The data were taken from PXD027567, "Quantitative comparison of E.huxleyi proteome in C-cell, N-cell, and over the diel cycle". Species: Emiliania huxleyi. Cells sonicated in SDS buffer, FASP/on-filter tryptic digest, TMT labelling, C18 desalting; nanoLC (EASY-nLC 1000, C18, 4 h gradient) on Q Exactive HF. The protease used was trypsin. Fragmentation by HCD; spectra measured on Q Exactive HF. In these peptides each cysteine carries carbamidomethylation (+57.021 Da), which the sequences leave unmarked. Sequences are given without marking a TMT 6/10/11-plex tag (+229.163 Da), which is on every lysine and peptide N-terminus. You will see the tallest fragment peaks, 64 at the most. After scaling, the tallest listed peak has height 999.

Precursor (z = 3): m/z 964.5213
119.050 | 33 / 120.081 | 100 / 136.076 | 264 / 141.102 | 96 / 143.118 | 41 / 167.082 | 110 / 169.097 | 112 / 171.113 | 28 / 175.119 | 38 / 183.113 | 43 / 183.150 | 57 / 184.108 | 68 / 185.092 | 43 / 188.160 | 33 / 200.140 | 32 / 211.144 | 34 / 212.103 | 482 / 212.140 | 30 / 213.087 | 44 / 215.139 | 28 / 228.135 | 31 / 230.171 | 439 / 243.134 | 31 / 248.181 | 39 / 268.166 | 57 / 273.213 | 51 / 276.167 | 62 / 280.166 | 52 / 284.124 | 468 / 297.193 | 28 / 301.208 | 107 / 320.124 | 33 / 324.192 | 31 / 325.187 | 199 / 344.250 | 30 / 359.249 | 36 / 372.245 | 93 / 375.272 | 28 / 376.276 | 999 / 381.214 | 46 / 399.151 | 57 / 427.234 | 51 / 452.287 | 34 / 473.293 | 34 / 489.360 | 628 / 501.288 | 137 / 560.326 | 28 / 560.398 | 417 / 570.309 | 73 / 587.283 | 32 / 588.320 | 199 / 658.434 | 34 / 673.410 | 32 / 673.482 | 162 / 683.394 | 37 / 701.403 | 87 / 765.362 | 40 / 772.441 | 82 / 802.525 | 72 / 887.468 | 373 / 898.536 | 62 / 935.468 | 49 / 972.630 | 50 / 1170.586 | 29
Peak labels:
376.276,y1 +K
489.360,y2 +L
560.398,y3 +A
673.482,y4 +L
802.525,y5 +E
972.630,y7 +GL
301.208,b1 +A
372.245,b2 +A
501.288,b3 +E
588.320,b4 +S
701.403,b5 +I
772.441,b6 +A
887.468,b7 +D
1170.586,b10 +PAD
359.249,y1-NH3
570.309,b4-H2O
683.394,b5-H2O
273.213,a1
344.250,a2
473.293,a3
560.326,a4
673.410,a5
141.102,int(PA-CO)
143.118,int(GL-CO)
169.097,int(PA)
171.113,int(GL)
184.108,int(PN-CO)
185.092,int(DP-CO)
200.140,int(NL-CO)
212.103,int(PN)
213.087,int(DP)
215.139,int(LE-CO)
228.135,int(NL)
243.134,int(LE)
284.124,int(ADP)
320.124,int(FDG)
325.187,int(PNL)
399.151,int(DPAD)
587.283,int(PNLFD)
120.081,imm F
136.076,imm Y
230.171,intact tag
Candidate: AAESIADPADYPNLFDGLELALK [0.99]
Mods: only the fixed ones
Calculated mass: 2890.5370 Da
Precursor neutral mass: 2890.542 Da
Order not fixed by the main ion series: P8-D10, Y11-D16, G17-L18